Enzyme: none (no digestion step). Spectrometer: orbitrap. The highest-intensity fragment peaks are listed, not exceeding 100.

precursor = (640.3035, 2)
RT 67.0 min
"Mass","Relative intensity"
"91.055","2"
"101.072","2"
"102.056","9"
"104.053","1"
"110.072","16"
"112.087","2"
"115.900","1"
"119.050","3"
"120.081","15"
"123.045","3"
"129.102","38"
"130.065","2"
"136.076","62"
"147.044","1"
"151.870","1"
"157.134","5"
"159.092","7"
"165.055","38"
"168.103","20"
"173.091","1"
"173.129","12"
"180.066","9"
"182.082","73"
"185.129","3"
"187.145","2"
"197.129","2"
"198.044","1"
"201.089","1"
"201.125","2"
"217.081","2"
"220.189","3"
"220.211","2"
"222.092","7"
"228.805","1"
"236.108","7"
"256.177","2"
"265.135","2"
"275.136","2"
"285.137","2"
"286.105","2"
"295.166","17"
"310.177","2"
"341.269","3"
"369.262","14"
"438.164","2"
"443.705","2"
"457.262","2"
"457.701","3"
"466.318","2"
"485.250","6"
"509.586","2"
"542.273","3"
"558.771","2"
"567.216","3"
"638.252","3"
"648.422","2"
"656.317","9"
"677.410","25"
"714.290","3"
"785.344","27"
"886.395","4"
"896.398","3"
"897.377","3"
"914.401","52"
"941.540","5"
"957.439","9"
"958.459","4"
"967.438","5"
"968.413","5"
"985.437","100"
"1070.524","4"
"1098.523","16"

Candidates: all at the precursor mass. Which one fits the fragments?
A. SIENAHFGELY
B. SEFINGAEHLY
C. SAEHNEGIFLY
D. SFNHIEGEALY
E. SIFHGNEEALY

Candidate E, SIFHGNEEALY. Per candidate, the matched b and y ions number 5 for A, 5 for B, 4 for C, 7 for D and 10 for E.

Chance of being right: 99%
Ion assignments: 985.437: b9, 182.082: y1, 136.076: Y immonium, 914.401: b8, 295.166: y2, 110.072: H immonium, 1098.523: b10, 120.081: F immonium, 173.129: a2, 102.056: E immonium, 957.439: a9, 656.317: b6, 485.250: b4, 157.134: int AL-CO, 967.438: b9-H2O, 968.413: b9-NH3, 1070.524: a10, 896.398: b8-H2O, 542.273: b5, 897.377: b8-NH3, 185.129: int AL, 457.701: b8 2+, 201.125: b2, 285.137: int FH, 201.089: int EA, 173.091: int EA-CO